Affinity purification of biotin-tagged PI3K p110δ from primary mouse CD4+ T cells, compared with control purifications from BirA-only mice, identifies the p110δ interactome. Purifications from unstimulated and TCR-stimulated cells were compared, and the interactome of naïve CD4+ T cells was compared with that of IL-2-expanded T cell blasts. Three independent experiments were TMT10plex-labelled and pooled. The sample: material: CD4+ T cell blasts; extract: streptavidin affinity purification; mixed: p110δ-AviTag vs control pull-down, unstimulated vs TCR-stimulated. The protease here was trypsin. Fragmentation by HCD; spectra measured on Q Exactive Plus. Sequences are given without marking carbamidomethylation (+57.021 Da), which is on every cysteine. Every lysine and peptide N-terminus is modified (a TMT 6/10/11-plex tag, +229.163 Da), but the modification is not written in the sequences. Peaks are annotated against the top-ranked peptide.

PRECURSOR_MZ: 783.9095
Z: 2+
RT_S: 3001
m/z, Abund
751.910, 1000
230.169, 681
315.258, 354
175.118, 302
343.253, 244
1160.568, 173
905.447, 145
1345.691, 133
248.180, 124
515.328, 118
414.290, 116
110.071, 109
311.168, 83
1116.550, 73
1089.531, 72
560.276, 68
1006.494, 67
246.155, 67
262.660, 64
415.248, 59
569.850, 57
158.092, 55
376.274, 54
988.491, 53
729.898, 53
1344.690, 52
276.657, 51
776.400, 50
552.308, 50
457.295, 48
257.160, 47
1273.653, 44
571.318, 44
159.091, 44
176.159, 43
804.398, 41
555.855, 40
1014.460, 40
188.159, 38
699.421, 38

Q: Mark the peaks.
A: 175.118: y(1) +R, 515.328: y(4) +QIV, 804.398: y(6) +CE, 905.447: y(7) +T, 1006.494: y(8) +T, 343.253: b(1) +I, 414.290: b(2) +A, 158.092: y(1)-NH3, 257.160: y(2)-NH3, 988.491: y(8)-H2O, 1089.531: y(9)-CH4SO, 1160.568: y(10)-CH4SO, 699.421: b(5)-CH4SO, 1116.550: b(8)-CH4SO, 315.258: a(1), 751.910: p-CH4SO^2+, 230.169: tag ion

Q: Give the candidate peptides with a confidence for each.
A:
#1 IAM(+15.99)TTCEQIVR | high

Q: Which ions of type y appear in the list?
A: y1, y4, y6, y7 and y8.

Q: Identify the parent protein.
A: CCR4-NOT transcription complex subunit 1 (Cnot1, Q6ZQ08), residues 1414 to 1424.

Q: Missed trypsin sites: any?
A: It has none.